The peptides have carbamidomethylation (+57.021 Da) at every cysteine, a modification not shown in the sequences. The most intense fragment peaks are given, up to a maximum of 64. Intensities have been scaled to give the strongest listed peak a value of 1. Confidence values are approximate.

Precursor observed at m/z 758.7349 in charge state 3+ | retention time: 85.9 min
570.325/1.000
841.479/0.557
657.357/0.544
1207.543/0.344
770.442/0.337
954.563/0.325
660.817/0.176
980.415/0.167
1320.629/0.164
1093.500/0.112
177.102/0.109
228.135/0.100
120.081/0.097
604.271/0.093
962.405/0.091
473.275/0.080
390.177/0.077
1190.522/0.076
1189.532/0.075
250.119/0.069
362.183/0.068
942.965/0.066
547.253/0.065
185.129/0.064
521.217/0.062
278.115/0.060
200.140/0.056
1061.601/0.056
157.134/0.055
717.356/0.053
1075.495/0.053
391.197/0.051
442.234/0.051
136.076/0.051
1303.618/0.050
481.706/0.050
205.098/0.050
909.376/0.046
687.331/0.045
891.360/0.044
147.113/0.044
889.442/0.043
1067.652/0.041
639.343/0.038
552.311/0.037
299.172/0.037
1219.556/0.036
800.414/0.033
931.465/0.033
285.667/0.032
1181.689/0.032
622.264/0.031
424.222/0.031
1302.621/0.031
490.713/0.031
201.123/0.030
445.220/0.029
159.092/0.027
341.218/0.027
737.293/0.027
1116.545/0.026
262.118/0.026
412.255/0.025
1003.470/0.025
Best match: GFGGAMTDATALNILALSPPTQK (confident)
Calculated monoisotopic mass: 2273.1726 Da
Precursor error: +4.5 ppm
Matched intensity: 80%
Cleavages seen: 17 of 22
Protein match: Lysosomal acid glucosylceramidase (Gba1, P17439)
Location: 99-121
Organism: Mus musculus
Annotated peaks:
570.325/1.000 (y5)
841.479/0.557 (y8)
657.357/0.544 (y6)
1207.543/0.344 (b13)
770.442/0.337 (y7)
954.563/0.325 (y9)
660.817/0.176 (?)
980.415/0.167 (b11)
1320.629/0.164 (b14)
1093.500/0.112 (b12)
177.102/0.109 (a2)
228.135/0.100 (y4-H2O²⁺)
120.081/0.097 (immonium F)
604.271/0.093 (?)
962.405/0.091 (b11-H2O)
473.275/0.080 (y4)
390.177/0.077 (b5)
1190.522/0.076 (b13-NH3)
1189.532/0.075 (b13-H2O)
250.119/0.069 (?)
362.183/0.068 (a5)
942.965/0.066 (?)
547.253/0.065 (?)
185.129/0.064 (internal AL)
521.217/0.062 (b6)
278.115/0.060 (?)
200.140/0.056 (?)
1061.601/0.056 (?)
157.134/0.055 (internal AL-CO)
717.356/0.053 (?)
1075.495/0.053 (b12-H2O)
391.197/0.051 (?)
442.234/0.051 (?)
136.076/0.051 (?)
1303.618/0.050 (?)
481.706/0.050 (?)
205.098/0.050 (b2)
909.376/0.046 (b10)
687.331/0.045 (?)
891.360/0.044 (b10-H2O)
147.113/0.044 (y1)
889.442/0.043 (?)
1067.652/0.041 (y10)
639.343/0.038 (y6-H2O)
552.311/0.037 (y5-H2O)
299.172/0.037 (internal ALN)
1219.556/0.036 (?)
800.414/0.033 (?)
931.465/0.033 (?)
285.667/0.032 (y5²⁺)
1181.689/0.032 (y11)
622.264/0.031 (b7)
424.222/0.031 (internal PPTQ)
1302.621/0.031 (b14-H2O)
490.713/0.031 (?)
201.123/0.030 (internal LS)
445.220/0.029 (?)
159.092/0.027 (?)
341.218/0.027 (internal LNI)
737.293/0.027 (b8)
1116.545/0.026 (?)
262.118/0.026 (b3)
412.255/0.025 (internal ALNI)
1003.470/0.025 (?)

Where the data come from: Taxonomy: Mus musculus. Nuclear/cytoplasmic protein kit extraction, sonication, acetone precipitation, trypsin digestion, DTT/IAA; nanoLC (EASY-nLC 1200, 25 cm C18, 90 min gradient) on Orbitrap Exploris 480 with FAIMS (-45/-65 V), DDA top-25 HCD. Enzymatic digestion was performed using trypsin. Spectra were acquired by HCD fragmentation; the instrument was Orbitrap Exploris 480.